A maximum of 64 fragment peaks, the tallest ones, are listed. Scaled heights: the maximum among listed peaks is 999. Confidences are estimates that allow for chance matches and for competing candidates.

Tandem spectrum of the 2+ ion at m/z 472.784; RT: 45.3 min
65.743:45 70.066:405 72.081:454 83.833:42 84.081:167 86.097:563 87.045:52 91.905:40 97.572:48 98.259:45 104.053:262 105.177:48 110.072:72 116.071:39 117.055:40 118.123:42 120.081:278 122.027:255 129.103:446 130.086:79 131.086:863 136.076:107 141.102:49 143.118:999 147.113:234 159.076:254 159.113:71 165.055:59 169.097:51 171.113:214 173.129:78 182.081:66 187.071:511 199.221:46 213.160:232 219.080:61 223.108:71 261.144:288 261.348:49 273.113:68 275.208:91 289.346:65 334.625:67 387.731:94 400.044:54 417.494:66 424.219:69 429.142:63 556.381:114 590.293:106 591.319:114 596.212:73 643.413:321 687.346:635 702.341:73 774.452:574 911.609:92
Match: GIMSPLAKK (confidence 0.99)
Modifications: none; Formula: C42H77N11O11S; Stretches of unproven order: G1-I2, P5-A7
Ion assignments:
ion	m/z
imm. P	70.066
imm. K-17	84.081
imm. L/I	86.097
imm. M	104.053
y1-18	129.103
y1-17	130.086
a2	143.118
y1	147.113
b2	171.113
y2	275.208
y7^2	387.731
y5	556.381
y6	643.413
y7	774.452

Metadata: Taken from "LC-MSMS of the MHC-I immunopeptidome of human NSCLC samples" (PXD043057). The sample was obtained from Homo sapiens. Which protease was used? None; the peptides were measured undigested. The peptides were measured on orbitrap.